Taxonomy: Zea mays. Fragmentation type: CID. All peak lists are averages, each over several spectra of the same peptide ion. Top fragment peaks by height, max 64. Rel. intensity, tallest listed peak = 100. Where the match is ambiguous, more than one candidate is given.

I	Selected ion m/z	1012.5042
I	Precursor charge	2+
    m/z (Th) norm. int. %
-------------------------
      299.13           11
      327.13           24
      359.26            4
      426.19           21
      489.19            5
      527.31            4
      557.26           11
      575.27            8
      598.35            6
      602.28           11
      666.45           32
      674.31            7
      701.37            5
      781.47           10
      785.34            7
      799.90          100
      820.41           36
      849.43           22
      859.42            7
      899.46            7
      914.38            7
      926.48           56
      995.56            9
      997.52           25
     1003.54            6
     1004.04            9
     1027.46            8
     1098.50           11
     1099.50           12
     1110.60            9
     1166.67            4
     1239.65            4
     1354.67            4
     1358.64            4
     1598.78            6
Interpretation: YYVPFDELAPQESQPIK
Confidence: 99%
PTMs: none | Chemical formula: C95H138N20O29 | Calculated monoisotopic mass: 2022.9939 Da | Intensity explained: 68% | Cleavages seen: 8 of 16 | Order not shown by the fragments: P4-F5, P10-Q11, E12-K17
Peaks accounted for: 299.13 = a2, 327.13 = b2, 426.19 = b3, 489.19 = PFDE internal, 602.28 = PFDEL internal, 701.37 = y6, 785.34 = b6, 799.90 = y14²⁺, 849.43 = y15²⁺, 914.38 = b7, 926.48 = y8, 997.52 = y9, 1027.46 = b8, 1098.50 = b9, 1099.50 = b9 13C, 1110.60 = y10, 1239.65 = y11, 1354.67 = y12, 1598.78 = y14